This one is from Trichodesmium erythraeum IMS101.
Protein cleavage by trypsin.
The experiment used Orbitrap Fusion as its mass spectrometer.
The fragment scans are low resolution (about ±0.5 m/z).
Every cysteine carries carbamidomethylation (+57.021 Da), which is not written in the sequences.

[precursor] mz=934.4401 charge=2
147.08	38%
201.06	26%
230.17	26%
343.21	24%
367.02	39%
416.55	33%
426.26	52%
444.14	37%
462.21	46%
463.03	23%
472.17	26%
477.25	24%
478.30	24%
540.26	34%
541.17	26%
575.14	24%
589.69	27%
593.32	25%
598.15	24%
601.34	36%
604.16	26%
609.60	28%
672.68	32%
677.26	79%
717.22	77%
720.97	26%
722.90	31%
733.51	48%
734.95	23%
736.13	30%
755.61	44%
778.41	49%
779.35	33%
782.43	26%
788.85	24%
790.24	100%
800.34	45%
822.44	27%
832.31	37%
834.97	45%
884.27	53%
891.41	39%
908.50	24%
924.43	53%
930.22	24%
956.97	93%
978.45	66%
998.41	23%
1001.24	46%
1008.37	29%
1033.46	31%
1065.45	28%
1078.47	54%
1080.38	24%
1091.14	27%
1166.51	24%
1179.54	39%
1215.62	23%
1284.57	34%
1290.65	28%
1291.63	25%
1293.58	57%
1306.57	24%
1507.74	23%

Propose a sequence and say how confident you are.
- MNTDINNSSLTSINSEK (99%)

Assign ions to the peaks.
- y1, 147.08
- b4-H2O, 444.14
- b4, 462.21
- y4, 477.25
- b5, 575.14
- y6, 677.26
- y7, 778.41
- y8, 891.41
- y9, 978.45
- y10, 1065.45
- y11, 1179.54
- y12, 1293.58

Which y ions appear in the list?
y1, y4, y6, y7, y8, y9, y10, y11 and y12.

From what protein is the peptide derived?
Sulfite reductase [ferredoxin] (Tery_3544, Q10YP3), residues 592 to 608.

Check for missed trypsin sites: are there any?
None.

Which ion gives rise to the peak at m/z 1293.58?
m/z 1293.58 is assigned as y12, that is, the last 12 residues (NNSSLTSINSEK), charge 1+.